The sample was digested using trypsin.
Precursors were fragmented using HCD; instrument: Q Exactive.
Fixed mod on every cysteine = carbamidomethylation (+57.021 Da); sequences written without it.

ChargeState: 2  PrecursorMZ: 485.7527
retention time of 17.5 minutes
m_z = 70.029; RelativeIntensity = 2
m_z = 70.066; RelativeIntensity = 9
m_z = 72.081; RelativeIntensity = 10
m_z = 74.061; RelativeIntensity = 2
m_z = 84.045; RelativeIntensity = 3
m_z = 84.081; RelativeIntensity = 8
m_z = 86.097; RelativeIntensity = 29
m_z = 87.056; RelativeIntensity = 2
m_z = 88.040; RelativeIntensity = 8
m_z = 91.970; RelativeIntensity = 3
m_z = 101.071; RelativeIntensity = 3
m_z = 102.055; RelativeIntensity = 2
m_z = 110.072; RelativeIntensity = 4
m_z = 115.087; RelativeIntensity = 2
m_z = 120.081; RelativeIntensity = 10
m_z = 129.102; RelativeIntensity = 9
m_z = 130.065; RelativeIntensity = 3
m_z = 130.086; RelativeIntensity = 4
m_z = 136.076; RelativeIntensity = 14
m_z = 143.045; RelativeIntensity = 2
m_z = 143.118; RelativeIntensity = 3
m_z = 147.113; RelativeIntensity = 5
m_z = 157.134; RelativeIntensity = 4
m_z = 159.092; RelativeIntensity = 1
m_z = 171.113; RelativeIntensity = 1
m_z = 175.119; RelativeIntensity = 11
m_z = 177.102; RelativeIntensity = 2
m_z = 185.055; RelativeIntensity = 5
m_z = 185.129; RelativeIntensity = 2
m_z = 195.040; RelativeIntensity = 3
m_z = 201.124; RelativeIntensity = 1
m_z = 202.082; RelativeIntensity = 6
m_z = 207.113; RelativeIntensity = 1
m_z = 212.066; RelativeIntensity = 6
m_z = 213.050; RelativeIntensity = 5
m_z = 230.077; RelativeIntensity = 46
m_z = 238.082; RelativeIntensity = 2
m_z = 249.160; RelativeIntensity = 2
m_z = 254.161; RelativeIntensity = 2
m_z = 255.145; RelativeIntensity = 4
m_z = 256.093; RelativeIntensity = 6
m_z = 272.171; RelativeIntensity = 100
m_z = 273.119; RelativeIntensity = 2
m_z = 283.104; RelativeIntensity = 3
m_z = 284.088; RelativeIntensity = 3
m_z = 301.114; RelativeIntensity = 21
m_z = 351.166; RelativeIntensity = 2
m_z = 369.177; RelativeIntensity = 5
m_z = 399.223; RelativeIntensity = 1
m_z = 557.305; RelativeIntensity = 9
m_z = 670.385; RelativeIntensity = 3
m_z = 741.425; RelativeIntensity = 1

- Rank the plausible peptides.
  DNALGLDPR
Probability: 0.99

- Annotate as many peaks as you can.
  70.07 (imm(P)); 86.10 (imm(L/I)); 87.06 (imm(N)); 88.04 (a1); 143.12 (int(LG-CO)); 157.13 (int(AL-CO)); 171.11 (int(LG)); 175.12 (y1); 185.13 (int(AL)); 202.08 (a2); 212.07 (b2-H2O); 213.05 (b2-NH3); 230.08 (b2); 254.16 (y2-H2O); 255.15 (y2-NH3); 272.17 (y2); 273.12 (a3); 283.10 (b3-H2O); 284.09 (b3-NH3); 301.11 (b3); 399.22 (int(LGLD)); 557.31 (y5); 670.39 (y6); 741.43 (y7)

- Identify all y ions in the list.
  y1, y2, y5, y6 and y7.

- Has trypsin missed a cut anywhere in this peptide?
  No missed cleavages.

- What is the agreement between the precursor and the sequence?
  Computed m/z 485.7513, giving +3.0 ppm error.